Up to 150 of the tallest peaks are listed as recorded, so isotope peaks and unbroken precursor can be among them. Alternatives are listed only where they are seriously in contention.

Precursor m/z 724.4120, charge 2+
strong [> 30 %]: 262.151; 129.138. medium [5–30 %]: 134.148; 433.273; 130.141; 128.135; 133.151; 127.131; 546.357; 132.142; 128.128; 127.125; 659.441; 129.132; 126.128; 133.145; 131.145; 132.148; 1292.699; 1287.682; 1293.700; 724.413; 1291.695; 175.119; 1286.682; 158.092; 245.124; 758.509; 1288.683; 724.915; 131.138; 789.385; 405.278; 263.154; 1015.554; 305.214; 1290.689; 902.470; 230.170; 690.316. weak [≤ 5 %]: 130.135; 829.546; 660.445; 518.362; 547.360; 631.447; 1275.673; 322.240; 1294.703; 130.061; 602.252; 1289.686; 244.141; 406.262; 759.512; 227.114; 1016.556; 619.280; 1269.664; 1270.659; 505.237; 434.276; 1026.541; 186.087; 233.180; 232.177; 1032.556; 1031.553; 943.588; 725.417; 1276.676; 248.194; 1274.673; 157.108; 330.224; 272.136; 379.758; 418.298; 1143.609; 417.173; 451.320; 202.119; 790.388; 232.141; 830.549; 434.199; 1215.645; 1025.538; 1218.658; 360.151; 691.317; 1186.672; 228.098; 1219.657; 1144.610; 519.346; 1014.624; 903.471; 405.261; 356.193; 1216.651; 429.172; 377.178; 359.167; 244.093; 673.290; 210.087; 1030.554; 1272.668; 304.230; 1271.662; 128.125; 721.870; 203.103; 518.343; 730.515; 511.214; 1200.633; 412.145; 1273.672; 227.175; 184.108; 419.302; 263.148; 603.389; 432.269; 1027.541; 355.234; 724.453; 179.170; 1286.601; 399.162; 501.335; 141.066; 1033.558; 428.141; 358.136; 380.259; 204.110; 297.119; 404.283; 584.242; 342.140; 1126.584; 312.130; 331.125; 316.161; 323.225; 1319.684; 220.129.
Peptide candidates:
#1 [TMTpro]-QLIVANAGDSR, near certain
Molecular formula: C55[13C]7H107N17[15N]2O20
Monoisotopic mass: 1446.8115 Da
Precursor error: -1.4 ppm
Intensity explained: 79%
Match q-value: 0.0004
Species: Rattus norvegicus
Order not fixed by the main ion series: none
Annotated peaks: 126.13 [tag reporter] | 127.13 [tag reporter] | 127.13 [tag reporter] | 128.13 [tag reporter] | 128.13 [tag reporter] | 128.14 [tag reporter] | 129.13 [tag reporter] | 129.14 [tag reporter] | 130.14 [tag reporter] | 130.14 [tag reporter] | 131.14 [tag reporter] | 131.15 [tag reporter] | 132.14 [tag reporter] | 132.15 [tag reporter] | 133.15 [tag reporter] | 133.15 [tag reporter] | 134.15 [tag reporter] | 157.11 [y1-H2O] | 158.09 [y1-NH3] | 175.12 [y1] | 186.09 [int. AN] | 227.18 [int. LI] | 244.09 [int. AGD] | 244.14 [y2-H2O] | 245.12 [y2-NH3] | 262.15 [y2] | 263.15 [y2 M+1] | 305.21 [tag ion] | 331.13 [int. AGDS] | 356.19 [int. VANA] | 358.14 [int. NAGD] | 359.17 [y3-H2O] | 360.15 [y3-NH3] | 377.18 [y3] | 405.28 [a1] | 417.17 [y4-NH3] | 433.27 [b1] | 434.20 [y4] | 434.28 [b1 M+1] | 505.24 [y5] | 518.36 [a2] | 546.36 [b2] | 547.36 [b2 M+1] | 602.25 [y6-NH3] | 619.28 [y6] | 631.45 [a3] | 659.44 [b3] | 660.45 [b3 M+1] | 673.29 [y7-NH3] | 690.32 [y7] | 691.32 [y7 M+1] | 724.41 [p(2+)] | 724.92 [p(2+) M+1] | 725.42 [p(2+) M+2] | 730.52 [a4] | 758.51 [b4] | 759.51 [b4 M+1] | 789.39 [y8] | 790.39 [y8 M+1] | 829.55 [b5] | 830.55 [b5 M+1] | 902.47 [y9] | 903.47 [y9 M+1] | 943.59 [b6] | 1014.62 [b7] | 1015.55 [y10] | 1016.56 [y10 M+1] | 1186.67 [b9]

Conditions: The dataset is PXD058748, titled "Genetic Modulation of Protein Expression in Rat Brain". Taxon: Rattus norvegicus. The sample: material: whole brain. Proteins were digested with trypsin. The instrument in this experiment was Orbitrap Fusion; ions were fragmented by HCD.